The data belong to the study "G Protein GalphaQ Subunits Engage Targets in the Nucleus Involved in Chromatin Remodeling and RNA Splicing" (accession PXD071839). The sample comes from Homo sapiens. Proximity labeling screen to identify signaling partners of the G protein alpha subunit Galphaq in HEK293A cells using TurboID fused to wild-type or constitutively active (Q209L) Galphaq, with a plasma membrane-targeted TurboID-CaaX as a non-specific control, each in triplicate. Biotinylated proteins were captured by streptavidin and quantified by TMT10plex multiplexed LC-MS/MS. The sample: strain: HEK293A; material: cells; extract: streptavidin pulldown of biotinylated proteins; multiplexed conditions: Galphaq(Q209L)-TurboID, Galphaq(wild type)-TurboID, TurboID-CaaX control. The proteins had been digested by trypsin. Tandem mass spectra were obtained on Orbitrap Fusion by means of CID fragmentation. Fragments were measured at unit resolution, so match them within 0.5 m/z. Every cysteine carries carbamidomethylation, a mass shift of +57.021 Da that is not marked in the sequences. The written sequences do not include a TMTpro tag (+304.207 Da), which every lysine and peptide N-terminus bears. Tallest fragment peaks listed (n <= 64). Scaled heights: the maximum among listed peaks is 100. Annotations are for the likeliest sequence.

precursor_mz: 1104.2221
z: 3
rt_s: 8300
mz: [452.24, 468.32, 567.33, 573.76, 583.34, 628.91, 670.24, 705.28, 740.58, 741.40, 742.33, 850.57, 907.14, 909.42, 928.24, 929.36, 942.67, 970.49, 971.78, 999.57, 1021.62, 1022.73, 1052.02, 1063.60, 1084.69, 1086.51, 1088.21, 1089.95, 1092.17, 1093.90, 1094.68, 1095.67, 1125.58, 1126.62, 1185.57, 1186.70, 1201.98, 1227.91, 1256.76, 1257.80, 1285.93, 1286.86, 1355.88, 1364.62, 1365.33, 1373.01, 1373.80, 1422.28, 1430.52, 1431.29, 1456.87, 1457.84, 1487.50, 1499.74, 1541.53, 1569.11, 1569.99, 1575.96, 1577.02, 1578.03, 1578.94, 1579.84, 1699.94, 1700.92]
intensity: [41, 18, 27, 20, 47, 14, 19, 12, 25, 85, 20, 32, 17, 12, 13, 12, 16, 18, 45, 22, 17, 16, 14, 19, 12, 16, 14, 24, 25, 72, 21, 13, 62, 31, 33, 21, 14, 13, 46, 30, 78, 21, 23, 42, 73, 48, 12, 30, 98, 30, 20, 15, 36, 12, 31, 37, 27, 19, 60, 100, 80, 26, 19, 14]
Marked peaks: b22^2 = 1430.52, b4 = 741.40, y21^2 = 1285.93, y17^2 = 1093.90, b8 = 1125.58, b21^2 = 1373.01, b2 = 583.34, y7 = 1256.76, y23^2 = 1364.62, y3 = 452.24, b24^2 = 1569.11, b23^2 = 1487.50, y6 = 1185.57, y11^2 = 850.57, b8 iso1 = 1126.62, y24^2 = 1422.28, y7 iso1 = 1257.80, y4 = 567.33, y8 or y23-18^2 = 1355.88, y5 = 999.57, y6 iso1 = 1186.70, b4 iso1 = 742.33, y9 = 1456.87, y11 = 1699.94, b19^2 = 1063.60, b3 = 670.24, b1 = 468.32, y12^2 = 907.14, y15^2 = 1021.62, y13^2 = 942.67, y9 iso1 = 1457.84, y11 iso1 = 1700.92, y19^2 = 1201.98, y7^2 or y13^3 = 628.91, b16^2 = 928.24, b6 = 909.42, y17-18^2 = 1084.69
Interpretation: YDSAPATDGSGTALGWTVAWKN(+0.98)NYR
Certainty: 80%
Runners-up: YDSAPATDGSGTALGWTVAWKNN(+0.98)YR (prob. 15%)
The fragments leave the site open.
Source protein: Streptavidin (P22629) | Residues: 84-108 | Organism: Streptomyces avidinii | Precursor neutral mass: 3309.644 Da